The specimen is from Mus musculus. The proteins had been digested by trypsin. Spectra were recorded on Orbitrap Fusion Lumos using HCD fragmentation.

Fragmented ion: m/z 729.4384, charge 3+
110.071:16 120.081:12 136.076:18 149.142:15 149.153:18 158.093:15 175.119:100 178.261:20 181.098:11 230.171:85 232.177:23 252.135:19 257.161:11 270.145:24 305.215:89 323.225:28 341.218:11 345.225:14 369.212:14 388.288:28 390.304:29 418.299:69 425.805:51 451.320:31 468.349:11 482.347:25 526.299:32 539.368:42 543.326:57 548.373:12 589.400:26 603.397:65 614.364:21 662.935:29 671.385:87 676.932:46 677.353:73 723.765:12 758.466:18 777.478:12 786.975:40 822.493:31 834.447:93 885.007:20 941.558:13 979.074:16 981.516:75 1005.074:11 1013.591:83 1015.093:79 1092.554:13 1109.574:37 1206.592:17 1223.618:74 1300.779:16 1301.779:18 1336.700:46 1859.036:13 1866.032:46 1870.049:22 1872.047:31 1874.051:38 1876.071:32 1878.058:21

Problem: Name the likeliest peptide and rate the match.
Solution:
- (tmtpro)-LK(tmtpro)INQFYGAPTAVR (prob. 0.99)

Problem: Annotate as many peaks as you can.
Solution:
y1+	175.119
y8+	834.447
tag ion	305.215
y7+	671.385
y9+	981.516
y11+	1223.618
b1+	418.299
b5++	603.397
y5+	543.326
b2++	425.805
y12+	1336.700
b6++	676.932
b4++	539.368
b8++	786.975
y10+	1109.574
y5-NH3+	526.299
b9++	822.493
a1+	390.304
b3++	482.347
int(APT)	270.145
y6+	614.364
y13++	885.007
int(APT-H2O)	252.135
immonium Y	136.076
b7++	758.466
y11-NH3+	1206.592
y1-NH3+	158.093
int(PTAV)	369.212
y3+	345.225
y10-NH3+	1092.554
immonium F	120.081
p-NH3+++	723.765
y2-NH3+	257.161

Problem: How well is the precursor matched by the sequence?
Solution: Theory gives m/z 729.4362; the error is then +3.0 ppm.